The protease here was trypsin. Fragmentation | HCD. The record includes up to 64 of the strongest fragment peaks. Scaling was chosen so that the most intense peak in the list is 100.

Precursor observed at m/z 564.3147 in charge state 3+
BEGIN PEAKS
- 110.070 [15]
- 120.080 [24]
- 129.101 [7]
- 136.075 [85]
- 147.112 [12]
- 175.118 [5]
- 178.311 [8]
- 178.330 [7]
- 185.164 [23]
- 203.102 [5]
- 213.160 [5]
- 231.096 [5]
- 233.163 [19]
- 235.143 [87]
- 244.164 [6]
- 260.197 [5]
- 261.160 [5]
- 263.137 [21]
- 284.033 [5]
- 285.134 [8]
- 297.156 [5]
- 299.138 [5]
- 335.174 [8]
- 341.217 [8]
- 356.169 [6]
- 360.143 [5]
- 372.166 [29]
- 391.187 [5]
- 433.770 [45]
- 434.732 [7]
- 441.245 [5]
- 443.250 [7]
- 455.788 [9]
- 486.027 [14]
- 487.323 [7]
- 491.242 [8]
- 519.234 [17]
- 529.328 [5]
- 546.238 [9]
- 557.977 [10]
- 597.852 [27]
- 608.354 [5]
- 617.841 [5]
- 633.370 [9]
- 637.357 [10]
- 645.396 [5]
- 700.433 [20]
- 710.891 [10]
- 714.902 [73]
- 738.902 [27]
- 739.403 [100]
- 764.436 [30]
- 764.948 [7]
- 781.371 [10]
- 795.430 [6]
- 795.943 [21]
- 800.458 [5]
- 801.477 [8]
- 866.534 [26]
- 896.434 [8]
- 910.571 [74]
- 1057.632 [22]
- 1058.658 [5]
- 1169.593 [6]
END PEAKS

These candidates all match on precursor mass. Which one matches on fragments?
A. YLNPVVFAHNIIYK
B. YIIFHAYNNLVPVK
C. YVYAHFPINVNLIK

Which one? C, YVYAHFPINVNLIK. Matches (b and y ions) = 2 for A, 2 for B and 16 for C.

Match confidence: confident
Assignments: Imm-H (110.07); Imm-F (120.08); y1-18 (129.10); Imm-Y (136.08); y1 (147.11); a2 (235.14); y4^2+ (244.16); y2 (260.20); b2 (263.14); int HF (285.13); int NLI (341.22); int AHF (356.17); int YAH (372.17); b6^2+ (391.19); int INVN (441.25); y8^2+ (455.79); y4 (487.32); int YAHF (519.23); y9^2+ (529.33); y10^2+ (597.85); y11^2+ (633.37); y6 (700.43); y12^2+ (714.90); y13^2+ (764.44); b6 (781.37); y8 (910.57); y9 (1057.63)